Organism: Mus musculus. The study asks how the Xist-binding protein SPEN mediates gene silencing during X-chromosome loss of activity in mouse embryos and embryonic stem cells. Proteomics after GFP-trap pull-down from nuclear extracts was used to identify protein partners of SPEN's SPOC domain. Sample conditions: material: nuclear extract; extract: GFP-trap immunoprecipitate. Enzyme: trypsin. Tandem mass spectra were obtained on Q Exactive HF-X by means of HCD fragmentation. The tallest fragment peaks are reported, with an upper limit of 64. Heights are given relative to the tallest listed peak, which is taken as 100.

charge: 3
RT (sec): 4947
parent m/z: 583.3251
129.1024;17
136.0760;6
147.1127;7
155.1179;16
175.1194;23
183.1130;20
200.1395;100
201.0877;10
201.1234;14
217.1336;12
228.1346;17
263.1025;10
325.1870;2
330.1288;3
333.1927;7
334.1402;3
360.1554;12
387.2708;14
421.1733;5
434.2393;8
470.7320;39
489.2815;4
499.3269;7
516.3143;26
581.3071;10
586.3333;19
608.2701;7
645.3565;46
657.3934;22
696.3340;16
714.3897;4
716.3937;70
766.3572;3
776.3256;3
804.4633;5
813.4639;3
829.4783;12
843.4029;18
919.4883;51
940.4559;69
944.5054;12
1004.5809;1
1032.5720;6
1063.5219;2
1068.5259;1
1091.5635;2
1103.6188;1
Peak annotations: 716.3937 -> y(6); 919.4883 -> b(9); 645.3565 -> y(5); 516.3143 -> y(4); 175.1194 -> y(1); 657.3934 -> b(7); 387.2708 -> y(3); 944.5054 -> y(8); 829.4783 -> y(7); 499.3269 -> b(5); 1032.5720 -> b(10); 804.4633 -> b(8); 421.1733 -> internal SAFD; 330.1288 -> internal AEE; 334.1402 -> internal AFD; 1103.6188 -> b(11); 1004.5809 -> a(10)
Best candidate: KLSGLSAFDIAEELVR 99%
Calculated mass: 1746.9516 Da | Mass error: +1.1 ppm | Protein's organism: Mus musculus | Residues the ladder does not order: K1-L5, S6-A7, L14-V15
Likely interfering peptide: NLPFDFTWK, 2+, precursor 584.30. Ions: 147.1127 -> y(1); 228.1346 -> b(2); 325.1870 -> b(3); 333.1927 -> y(2); 434.2393 -> y(3); 581.3071 -> y(4); 696.3340 -> y(5); 843.4029 -> y(6); 940.4559 -> y(7)